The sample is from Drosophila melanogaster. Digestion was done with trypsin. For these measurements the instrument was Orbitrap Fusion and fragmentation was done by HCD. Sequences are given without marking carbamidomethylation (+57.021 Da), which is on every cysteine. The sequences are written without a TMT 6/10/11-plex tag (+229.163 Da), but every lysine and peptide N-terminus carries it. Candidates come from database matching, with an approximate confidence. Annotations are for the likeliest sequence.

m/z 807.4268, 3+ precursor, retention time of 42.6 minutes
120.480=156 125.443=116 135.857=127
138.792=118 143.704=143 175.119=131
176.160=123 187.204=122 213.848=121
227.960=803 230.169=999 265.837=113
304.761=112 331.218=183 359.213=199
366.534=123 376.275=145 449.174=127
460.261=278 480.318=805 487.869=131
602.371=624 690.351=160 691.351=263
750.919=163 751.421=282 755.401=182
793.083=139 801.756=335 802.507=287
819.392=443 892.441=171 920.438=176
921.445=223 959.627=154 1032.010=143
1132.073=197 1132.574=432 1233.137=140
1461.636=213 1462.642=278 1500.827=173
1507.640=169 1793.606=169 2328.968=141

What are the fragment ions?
{"y1 +K": 376.275, "y3 +PE": 602.371, "y4 +K": 959.627, "y4^2+": 480.318, "y9": 1500.827, "y9^2+": 750.919, "b1 +E": 359.213, "b2 +T": 460.261, "b4 +TE": 690.351, "b5 +E": 819.392, "b6 +T": 920.438, "b11": 1461.636, "a1": 331.218, "a6": 892.441, "p-NH3^3+": 801.756, "intact tag": 230.169, "y9^2+ 13C": 751.421, "b11 13C": 1462.642}

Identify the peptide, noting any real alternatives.
ETTEETPEAEDKPEK
Confidence: 99%
Close rivals: none close

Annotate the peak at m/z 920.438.
The peak at m/z 920.438 belongs to b6, i.e. the first 6 residues (ETTEET), charge 1+.

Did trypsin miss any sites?
Missed cleavages: none.

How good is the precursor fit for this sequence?
Computed m/z 807.4264, giving +0.5 ppm error.